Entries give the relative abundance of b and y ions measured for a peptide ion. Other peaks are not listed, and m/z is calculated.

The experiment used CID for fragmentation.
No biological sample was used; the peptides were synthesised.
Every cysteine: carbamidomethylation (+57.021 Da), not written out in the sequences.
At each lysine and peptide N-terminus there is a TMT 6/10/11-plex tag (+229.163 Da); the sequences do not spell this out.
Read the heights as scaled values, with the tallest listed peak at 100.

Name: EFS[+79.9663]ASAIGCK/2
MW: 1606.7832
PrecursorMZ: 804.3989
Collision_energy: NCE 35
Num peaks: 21
359.21 22 b1
376.28 42 y1
389.23 2 y5++
432.74 5 y6++
506.28 21 b2
536.31 8 y2
593.33 76 y3
625.30 2 y9++
673.28 9 b3
706.41 100 y4
744.32 22 b4
777.45 31 y5
831.35 5 b5
864.48 32 y6
902.39 10 b6
935.52 85 y7
1015.47 29 b7
1072.49 3 b8
1102.52 7 y8
1232.52 12 b9
1249.58 7 y9

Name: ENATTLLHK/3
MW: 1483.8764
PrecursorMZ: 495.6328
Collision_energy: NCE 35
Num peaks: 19
257.17 54 y2++
313.71 20 y3++
359.21 3 b1
370.26 5 y4++
376.28 60 y1
420.78 3 y5++
471.30 2 y6++
473.26 6 b2
513.33 100 y2
544.29 5 b3
555.31 20 b8++
563.84 3 y8++
626.42 22 y3
645.34 6 b4
739.50 3 y4
746.39 27 b5
840.55 1 y5
859.47 35 b6
972.56 27 b7

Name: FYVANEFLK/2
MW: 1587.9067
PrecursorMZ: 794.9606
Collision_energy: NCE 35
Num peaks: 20
376.28 51 y1
377.24 58 b1
440.26 1 y5++
475.78 4 y6++
489.36 30 y2
525.31 5 y7++
540.30 85 b2
606.84 4 y8++
636.43 66 y3
639.37 78 b3
710.41 57 b4
765.47 48 y4
824.45 22 b5
879.51 52 y5
950.55 100 y6
953.49 55 b6
1049.62 57 y7
1100.56 33 b7
1212.68 61 y8
1213.65 83 b8

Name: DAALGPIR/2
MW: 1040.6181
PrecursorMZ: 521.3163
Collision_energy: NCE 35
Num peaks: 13
175.12 27 y1
345.20 51 b1
385.26 6 y3
416.23 17 b2
442.28 24 y4
487.27 50 b3
555.36 18 y5
600.36 56 b4
626.40 18 y6
657.38 100 b5
697.44 70 y7
754.43 8 b6
867.51 51 b7

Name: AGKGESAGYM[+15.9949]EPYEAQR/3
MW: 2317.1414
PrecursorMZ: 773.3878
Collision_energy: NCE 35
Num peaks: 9
374.21 25 y3
451.28 75 b5++
494.80 25 b6++
530.31 50 b7++
558.82 50 b8++
640.36 75 b9++
713.87 25 b10++
763.37 100 y6
972.97 75 b14++

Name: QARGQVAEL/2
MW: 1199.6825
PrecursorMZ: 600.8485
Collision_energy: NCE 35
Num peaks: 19
261.14 1 y2
321.70 2 b4++
332.18 1 y3
358.23 28 b1
385.73 6 b5++
386.72 3 y7++
429.27 3 b2
435.26 9 b6++
470.78 27 b7++
535.30 100 b8++
559.31 41 y5
585.37 7 b3
642.39 16 b4
770.45 2 b5
772.43 2 y7
843.47 26 y8
869.52 4 b6
940.55 7 b7
1069.60 1 b8

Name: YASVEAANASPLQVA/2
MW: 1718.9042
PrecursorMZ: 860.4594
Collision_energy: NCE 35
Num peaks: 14
527.32 43 y5
614.35 48 y6
650.37 10 b4
685.39 10 y7
779.41 14 b5
799.43 29 y8
850.45 14 b6
921.49 43 b7
941.51 5 y10
1035.53 19 b8
1070.55 10 y11
1106.57 76 b9
1193.60 100 b10
1403.74 5 b12

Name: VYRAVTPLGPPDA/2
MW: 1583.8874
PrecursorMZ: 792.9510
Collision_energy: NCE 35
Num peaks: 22
302.13 4 y3
329.24 3 b1
399.19 17 y4
456.21 6 y5
460.28 2 b6++
492.30 2 b2
565.35 8 b8++
593.86 12 b9++
628.84 1 y12++
642.39 15 b10++
648.40 5 b3
666.35 13 y7
690.91 15 b11++
719.44 5 b4
748.43 100 b12++
767.39 6 y8
818.51 7 b5
919.56 16 b6
1093.60 2 y11
1129.69 14 b8
1186.71 24 b9
1256.66 6 y12

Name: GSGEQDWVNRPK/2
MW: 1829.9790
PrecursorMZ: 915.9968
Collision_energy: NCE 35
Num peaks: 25
287.19 1 b1
374.22 2 b2
376.28 2 y1
431.25 2 b3
473.33 17 y2
514.81 12 y6++
560.29 12 b4
629.43 5 y3
636.36 3 y8++
688.35 7 b5
728.36 2 b11++
729.39 2 y10++
743.47 9 y4
803.37 100 b6
842.54 8 y5
989.45 8 b7
1028.62 90 y6
1088.52 6 b8
1143.65 6 y7
1202.56 6 b9
1271.71 8 y8
1358.67 8 b10
1400.75 1 y9
1457.77 3 y10
1544.80 2 y11

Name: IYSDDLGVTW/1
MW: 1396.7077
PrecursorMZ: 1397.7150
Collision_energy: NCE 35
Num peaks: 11
506.32 5 b2
593.35 4 b3
690.35 1 y6
708.38 34 b4
805.37 3 y7
823.40 73 b5
936.49 32 b6
993.51 62 b7
1055.47 1 y9
1092.58 100 b8
1193.63 56 b9

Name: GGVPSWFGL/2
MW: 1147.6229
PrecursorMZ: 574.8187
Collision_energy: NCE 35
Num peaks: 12
189.12 5 y2
336.19 40 y3
443.28 88 b3
522.27 15 y4
540.33 8 b4
609.30 4 y5
627.37 7 b5
706.36 76 y6
813.45 100 b6
862.45 1 y8
960.51 20 b7
1017.54 7 b8